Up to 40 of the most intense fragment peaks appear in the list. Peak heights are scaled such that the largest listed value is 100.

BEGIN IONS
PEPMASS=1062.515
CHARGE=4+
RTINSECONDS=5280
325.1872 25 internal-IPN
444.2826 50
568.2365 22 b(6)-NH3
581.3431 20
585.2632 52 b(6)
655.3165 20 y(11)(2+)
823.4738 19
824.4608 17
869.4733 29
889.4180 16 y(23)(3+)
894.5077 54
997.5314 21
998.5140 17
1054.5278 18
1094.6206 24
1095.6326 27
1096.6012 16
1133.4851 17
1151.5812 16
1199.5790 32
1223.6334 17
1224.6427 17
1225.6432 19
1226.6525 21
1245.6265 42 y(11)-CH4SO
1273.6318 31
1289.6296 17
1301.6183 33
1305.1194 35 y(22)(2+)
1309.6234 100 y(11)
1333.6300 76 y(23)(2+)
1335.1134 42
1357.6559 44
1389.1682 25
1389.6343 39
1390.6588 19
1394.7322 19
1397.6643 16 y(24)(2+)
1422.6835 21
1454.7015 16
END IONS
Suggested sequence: STNPGQPIQTTTNLQGPDGC[+57.0215]NLFVFHIPNTM[+15.9949]TNEALFR (tentative)
Neutral mass: 4246.031 Da

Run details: This one is from Ectocarpus siliculosus. Sample conditions: strain: Ec32; material: histones from isolated nuclei; extract: acid-extracted histones, SDS-PAGE gel band, protease digest. The proteins had been digested by trypsin. MS2 spectra: HCD, acquired on Q Exactive HF-X.